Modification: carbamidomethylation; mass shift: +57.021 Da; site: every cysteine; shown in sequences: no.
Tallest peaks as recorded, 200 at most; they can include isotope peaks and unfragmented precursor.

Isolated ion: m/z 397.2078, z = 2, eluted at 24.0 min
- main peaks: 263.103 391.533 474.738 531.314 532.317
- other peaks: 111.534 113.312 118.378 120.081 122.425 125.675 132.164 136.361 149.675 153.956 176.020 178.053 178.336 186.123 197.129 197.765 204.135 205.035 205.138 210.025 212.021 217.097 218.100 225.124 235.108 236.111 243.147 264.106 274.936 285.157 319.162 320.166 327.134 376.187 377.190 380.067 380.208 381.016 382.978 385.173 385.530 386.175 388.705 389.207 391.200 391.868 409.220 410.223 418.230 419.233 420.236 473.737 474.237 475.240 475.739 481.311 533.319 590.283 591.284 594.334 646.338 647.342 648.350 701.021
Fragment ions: 531.314 y5, 263.103 b2, 418.230 y4, 204.135 y2, 235.108 a2, 376.187 b3, 319.162 y3, 205.138 y2 iso1, 590.283 b5, 646.338 y6, 320.166 y3 iso1, 120.081 immonium F, 186.123 y2-18
Shortlist:
* FDIVDGK 99%
Modified residues: none
Precursor error: -0.9 ppm
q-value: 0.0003
From protein: Poly(ribitol-phosphate) beta-N-acetylglucosaminyltransferase TarS (tarS, A0A0H3JPC6)
Position in protein: 328-334
Protein's organism: Staphylococcus aureus
Neutral mass: 792.401 Da

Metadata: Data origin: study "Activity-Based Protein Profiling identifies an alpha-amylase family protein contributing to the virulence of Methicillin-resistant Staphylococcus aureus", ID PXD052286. Organism of origin: Staphylococcus aureus. Sample conditions: strain: USA300 JE2; material: cells; medium: tryptic soy agar with 100 mM MgCl2; time: 24 h growth; extract: streptavidin enrichment of probe-labelled proteins. Digestion enzyme: trypsin. Instrument and fragmentation method: LTQ Orbitrap, CID.